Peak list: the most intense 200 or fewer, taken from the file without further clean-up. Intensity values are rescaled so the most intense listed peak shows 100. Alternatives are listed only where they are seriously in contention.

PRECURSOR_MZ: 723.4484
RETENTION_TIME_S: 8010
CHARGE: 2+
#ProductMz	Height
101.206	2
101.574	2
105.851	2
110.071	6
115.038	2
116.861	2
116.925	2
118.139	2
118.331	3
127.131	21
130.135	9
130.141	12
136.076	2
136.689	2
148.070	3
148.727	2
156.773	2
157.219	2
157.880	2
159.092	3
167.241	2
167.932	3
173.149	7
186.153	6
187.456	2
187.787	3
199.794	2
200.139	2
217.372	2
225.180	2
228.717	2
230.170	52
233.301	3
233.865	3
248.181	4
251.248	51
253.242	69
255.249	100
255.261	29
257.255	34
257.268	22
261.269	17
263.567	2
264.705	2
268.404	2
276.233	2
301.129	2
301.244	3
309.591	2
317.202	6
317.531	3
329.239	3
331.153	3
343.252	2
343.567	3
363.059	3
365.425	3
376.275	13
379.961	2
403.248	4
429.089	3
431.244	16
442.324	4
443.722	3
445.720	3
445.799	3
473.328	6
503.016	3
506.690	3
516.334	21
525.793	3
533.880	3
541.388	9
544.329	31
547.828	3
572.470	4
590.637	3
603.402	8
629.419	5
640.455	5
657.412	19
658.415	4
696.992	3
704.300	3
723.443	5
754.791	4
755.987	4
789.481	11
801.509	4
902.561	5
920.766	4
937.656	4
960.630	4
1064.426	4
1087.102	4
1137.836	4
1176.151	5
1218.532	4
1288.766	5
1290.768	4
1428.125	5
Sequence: (tmt)-SNLIWNLK(tmt)
Estimated probability: 0.98
Bonds covered: 6 of 7
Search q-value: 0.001
Stretches of unproven order: N6-L7
Fragment ions: 230.17 tag ion, 544.33 b3, 127.13 reporter, 516.33 a3, 657.41 b4, 431.24 b2, 376.28 y1, 130.14 reporter, 789.48 y4, 130.14 reporter, 603.40 y3, 317.20 b1, 629.42 a4, 902.56 y5, 723.44 parent++, 403.25 a2, 658.42 b4 isotope, 159.09 immonium W

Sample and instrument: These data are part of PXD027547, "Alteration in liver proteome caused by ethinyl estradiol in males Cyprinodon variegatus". The sample originates from Cyprinodon variegatus. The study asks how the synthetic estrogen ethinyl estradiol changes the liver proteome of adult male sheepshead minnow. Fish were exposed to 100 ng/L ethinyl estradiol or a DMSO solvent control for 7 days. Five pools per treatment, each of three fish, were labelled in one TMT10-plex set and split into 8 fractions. Conditions of this sample: run type: fraction series; material: liver; sex: male; TMT mix: 5 ethinyl estradiol 100 ng/L pools and 5 solvent control (DMSO) pools; time: 7 days exposure. Digested with trypsin. MS/MS acquired on LTQ Orbitrap Elite.